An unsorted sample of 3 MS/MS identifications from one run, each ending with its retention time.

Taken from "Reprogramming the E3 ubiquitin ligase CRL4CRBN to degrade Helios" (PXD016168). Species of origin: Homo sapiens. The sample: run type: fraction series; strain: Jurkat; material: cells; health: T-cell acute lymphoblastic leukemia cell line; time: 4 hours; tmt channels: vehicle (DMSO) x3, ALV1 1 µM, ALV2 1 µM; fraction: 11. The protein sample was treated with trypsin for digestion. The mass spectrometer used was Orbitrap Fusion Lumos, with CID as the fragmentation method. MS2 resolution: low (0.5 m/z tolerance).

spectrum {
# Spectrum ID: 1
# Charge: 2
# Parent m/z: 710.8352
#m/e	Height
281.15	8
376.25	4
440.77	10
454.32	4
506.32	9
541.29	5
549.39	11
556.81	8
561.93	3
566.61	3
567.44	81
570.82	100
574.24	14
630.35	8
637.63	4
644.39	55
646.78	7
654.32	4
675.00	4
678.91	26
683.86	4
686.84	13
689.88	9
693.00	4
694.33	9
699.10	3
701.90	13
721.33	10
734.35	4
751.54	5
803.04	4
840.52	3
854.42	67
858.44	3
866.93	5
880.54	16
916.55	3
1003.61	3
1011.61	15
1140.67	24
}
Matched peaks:
m/z 281.15: y2
m/z 440.77: b6++
m/z 454.32: b2
m/z 506.32: b7++
m/z 541.29: y4
m/z 549.39: b3-H2O
m/z 567.44: b3
m/z 570.82: b8++
m/z 644.39: b9++
m/z 701.90: p-H2O++
m/z 751.54: b5
m/z 854.42: y7
m/z 880.54: b6
m/z 1011.61: b7
m/z 1140.67: b8
Best hit: [+229.1629]-HSIPSEMEFD
Confidence: 0.99
Recorded at 63.1 min

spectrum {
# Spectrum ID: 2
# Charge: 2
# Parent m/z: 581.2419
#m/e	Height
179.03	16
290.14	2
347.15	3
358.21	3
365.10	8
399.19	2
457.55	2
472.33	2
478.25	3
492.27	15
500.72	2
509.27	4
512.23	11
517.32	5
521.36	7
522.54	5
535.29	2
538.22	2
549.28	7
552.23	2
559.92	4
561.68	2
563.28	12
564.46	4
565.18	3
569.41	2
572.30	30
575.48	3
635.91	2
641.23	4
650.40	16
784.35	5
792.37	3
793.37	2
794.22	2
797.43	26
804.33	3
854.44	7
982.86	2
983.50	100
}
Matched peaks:
m/z 179.03: y1
m/z 290.14: y2-H2O
m/z 347.15: y3-H2O
m/z 358.21: b1
m/z 365.10: y3
m/z 512.23: y4
m/z 521.36: b2
m/z 572.30: p-H2O++
m/z 641.23: y5
m/z 650.40: b3
m/z 797.43: b4
m/z 804.33: y6
m/z 854.44: b5
m/z 983.50: b6
Best hit: [+229.1629]-QYEM[+15.9949]GEC[+57.0215]
Confidence: 0.99
Recorded at 15.2 min

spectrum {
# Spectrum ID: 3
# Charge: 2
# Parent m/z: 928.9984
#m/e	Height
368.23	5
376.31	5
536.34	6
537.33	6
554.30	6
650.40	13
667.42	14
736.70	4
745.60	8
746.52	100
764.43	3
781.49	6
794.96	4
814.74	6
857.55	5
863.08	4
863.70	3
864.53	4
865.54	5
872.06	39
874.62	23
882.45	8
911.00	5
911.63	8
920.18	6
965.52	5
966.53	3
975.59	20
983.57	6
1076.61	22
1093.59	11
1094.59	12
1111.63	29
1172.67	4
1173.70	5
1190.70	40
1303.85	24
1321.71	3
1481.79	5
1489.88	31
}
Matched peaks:
m/z 368.23: b4
m/z 376.31: y1
m/z 537.33: b5-NH3
m/z 554.30: b5
m/z 650.40: b6-NH3
m/z 667.42: b6
m/z 745.60: y10++
m/z 746.52: y4
m/z 764.43: b7-NH3
m/z 781.49: b7
m/z 794.96: y11++
m/z 857.55: y5-NH3
m/z 863.08: y13-H2O++
m/z 864.53: b8-H2O
m/z 865.54: b8-NH3
m/z 872.06: y13++
m/z 874.62: y5
m/z 882.45: b8
m/z 920.18: p-H2O++
m/z 965.52: b9-H2O
m/z 975.59: y6
m/z 983.57: b9
m/z 1076.61: y7
m/z 1093.59: b10-H2O
m/z 1094.59: b10-NH3
m/z 1111.63: b10
m/z 1172.67: y8-H2O
m/z 1173.70: y8-NH3
m/z 1190.70: y8
m/z 1303.85: y9
m/z 1321.71: b12
m/z 1481.79: b13
m/z 1489.88: y10
Best hit: NPGVWLNTTQPLC[+57.0215]K[+229.1629]
Confidence: 0.99
Recorded at 107.9 min